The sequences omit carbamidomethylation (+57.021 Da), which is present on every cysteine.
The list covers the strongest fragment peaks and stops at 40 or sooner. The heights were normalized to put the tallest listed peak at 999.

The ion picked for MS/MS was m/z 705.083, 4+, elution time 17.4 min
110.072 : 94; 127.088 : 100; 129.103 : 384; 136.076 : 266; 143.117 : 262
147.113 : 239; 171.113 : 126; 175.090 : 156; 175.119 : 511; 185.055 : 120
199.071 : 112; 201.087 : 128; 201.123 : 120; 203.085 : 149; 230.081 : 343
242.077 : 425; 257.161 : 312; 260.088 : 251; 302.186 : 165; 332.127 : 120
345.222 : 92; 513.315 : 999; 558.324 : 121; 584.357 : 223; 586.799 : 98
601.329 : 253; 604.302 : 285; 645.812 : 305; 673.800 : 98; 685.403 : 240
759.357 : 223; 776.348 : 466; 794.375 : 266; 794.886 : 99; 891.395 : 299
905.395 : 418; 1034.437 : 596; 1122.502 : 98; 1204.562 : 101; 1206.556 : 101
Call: AVSHAGAERPAENPEAADEDDTAPAAVR, probability 0.90
Calculated mass: 2816.2961 Da | Intensity explained: 35% | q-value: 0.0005
Peak labels:
ion	m/z
y5	513.315
y1	175.119
y5++	257.161
b13++	645.812
b16++	794.375
a2	143.117
y7	685.403
y6	584.357
b2	171.113
Imm-H	110.072
y3	345.222

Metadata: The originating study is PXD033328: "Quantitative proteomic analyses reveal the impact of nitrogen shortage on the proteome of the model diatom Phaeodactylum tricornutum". The sample analysed here came from Phaeodactylum tricornutum. Recorded for this sample: strain: Pt1 CCMP2561; material: cells; time: 7 days. The enzyme used for digestion was trypsin. Spectra were acquired by HCD fragmentation; the instrument was Q Exactive HF.